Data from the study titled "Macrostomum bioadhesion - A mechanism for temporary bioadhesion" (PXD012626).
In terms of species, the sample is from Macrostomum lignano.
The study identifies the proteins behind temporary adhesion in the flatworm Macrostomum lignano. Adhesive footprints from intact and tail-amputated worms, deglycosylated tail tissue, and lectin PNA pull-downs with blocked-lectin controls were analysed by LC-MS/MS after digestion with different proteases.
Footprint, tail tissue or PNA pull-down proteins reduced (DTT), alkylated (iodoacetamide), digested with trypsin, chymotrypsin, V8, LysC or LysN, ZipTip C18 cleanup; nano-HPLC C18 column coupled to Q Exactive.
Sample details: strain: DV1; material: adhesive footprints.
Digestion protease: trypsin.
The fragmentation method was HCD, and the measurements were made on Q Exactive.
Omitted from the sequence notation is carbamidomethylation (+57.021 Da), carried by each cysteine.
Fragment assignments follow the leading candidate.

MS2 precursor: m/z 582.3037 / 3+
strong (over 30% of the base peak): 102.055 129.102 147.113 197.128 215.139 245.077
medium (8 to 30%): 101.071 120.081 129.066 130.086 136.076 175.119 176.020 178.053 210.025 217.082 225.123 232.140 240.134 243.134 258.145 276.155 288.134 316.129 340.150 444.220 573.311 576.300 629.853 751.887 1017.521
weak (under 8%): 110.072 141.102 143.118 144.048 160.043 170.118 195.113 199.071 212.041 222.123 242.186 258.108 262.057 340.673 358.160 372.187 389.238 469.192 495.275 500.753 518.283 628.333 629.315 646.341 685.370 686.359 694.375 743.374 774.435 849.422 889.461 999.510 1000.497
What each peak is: [(147.113, "y1"), (276.155, "y2"), (389.238, "y3"), (518.283, "y4"), (646.341, "y5"), (774.435, "y6"), (889.461, "y7"), (1017.521, "y8"), (573.311, "y9++"), (629.853, "y10++"), (694.375, "y11++"), (751.887, "y12++"), (243.134, "b2"), (358.160, "b3"), (129.102, "y1-H2O"), (130.086, "y1-NH3"), (258.145, "y2-H2O"), (628.333, "y5-H2O"), (629.315, "y5-NH3"), (999.510, "y8-H2O"), (1000.497, "y8-NH3"), (500.753, "y8-NH3++"), (685.370, "y11-H2O++"), (743.374, "y12-NH3++"), (225.123, "b2-H2O"), (340.150, "b3-H2O"), (469.192, "b4-H2O"), (102.055, "a1"), (215.139, "a2"), (576.300, "p-H2O+++"), (217.082, "int(DE-CO)"), (242.186, "int(LK)"), (245.077, "int(DE)"), (258.108, "int(QE)"), (372.187, "int(KQD)"), (101.071, "Q immonium")]
Putative peptide: EIDELKQDKQELEK (prob. 0.99)
PTMs: none; Molecular formula: C74H125N19O29; Precursor error: +0.1 ppm; Cleavages seen: 12 of 13; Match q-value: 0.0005